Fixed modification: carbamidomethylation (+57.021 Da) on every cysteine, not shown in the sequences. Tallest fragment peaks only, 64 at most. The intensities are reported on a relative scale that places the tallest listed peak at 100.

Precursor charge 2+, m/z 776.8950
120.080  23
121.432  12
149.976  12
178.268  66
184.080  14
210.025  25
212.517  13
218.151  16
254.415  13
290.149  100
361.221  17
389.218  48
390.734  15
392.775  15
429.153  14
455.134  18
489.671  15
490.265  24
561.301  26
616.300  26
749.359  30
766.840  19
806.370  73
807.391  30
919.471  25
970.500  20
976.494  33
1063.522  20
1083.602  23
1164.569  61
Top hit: (carb)-VFVTSGLGGMSGAQAK
Conf.: highly likely
Not ruled out: none close
PTMs: carbamylation on the N-terminus | Elemental formula: C66H109N19O22S | Error: +2.5 ppm | Bond coverage: 9 of 15 | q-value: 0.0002
Assigned peaks: 120.080 -> F immonium, 218.151 -> y2, 290.149 -> b2, 361.221 -> a3, 389.218 -> b3, 490.265 -> b4, 561.301 -> y6, 616.300 -> b6-H2O, 749.359 -> y8, 806.370 -> y9, 919.471 -> y10, 976.494 -> y11, 1063.522 -> y12, 1164.569 -> y13

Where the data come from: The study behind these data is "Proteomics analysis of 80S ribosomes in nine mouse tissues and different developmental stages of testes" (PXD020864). The sample analysed here came from Mus musculus. Experimental condition: material: liver; time: adult; extract: 80S ribosome (monosome) proteins. The digesting enzyme was trypsin. Acquisition: HCD on Orbitrap Fusion Lumos.